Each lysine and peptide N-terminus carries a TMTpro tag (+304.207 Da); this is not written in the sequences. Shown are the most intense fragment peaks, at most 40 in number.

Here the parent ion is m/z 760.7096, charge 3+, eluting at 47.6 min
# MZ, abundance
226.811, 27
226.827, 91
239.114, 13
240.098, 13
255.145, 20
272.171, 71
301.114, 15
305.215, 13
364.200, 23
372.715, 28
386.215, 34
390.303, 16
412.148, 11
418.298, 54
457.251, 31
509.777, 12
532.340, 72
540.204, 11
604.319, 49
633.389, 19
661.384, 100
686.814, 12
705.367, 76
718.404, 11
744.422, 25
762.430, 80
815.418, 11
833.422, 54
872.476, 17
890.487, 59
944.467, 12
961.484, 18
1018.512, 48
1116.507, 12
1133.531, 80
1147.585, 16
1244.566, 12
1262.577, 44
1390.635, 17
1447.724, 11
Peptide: LNETQQEN(+0.98)GQQTFANPR
Confidence: confident
Formula: C89[13C]7H151N27[15N]2O35; Mass error: -1.5 ppm; Intensity explained: 80%; Neutral mass: 2279.107 Da; Order not fixed by the main ion series: P16-R17
Ion assignments: 661.38 is b3; 1133.53 is y10; 762.43 is b4; 705.37 is y6; 532.34 is b2; 272.17 is y2; 890.49 is b5; 833.42 is y7; 418.30 is b1; 604.32 is y5; 1018.51 is y9; 1262.58 is y11; 386.22 is y3; 457.25 is y4; 744.42 is b4-H2O; 255.15 is y2-NH3; 633.39 is a3; 961.48 is y8; 872.48 is b5-H2O; 1390.64 is y12; 390.30 is a1; 1147.59 is b7; 301.11 is internal N(+0.98)GQ; 305.22 is intact tag; 1244.57 is y11-H2O; 1116.51 is y10-NH3; 686.81 is y12-H2O++; 815.42 is y7-H2O

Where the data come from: Proteins were subjected to digestion with trypsin. Measurements were performed with Orbitrap Fusion Lumos as the instrument.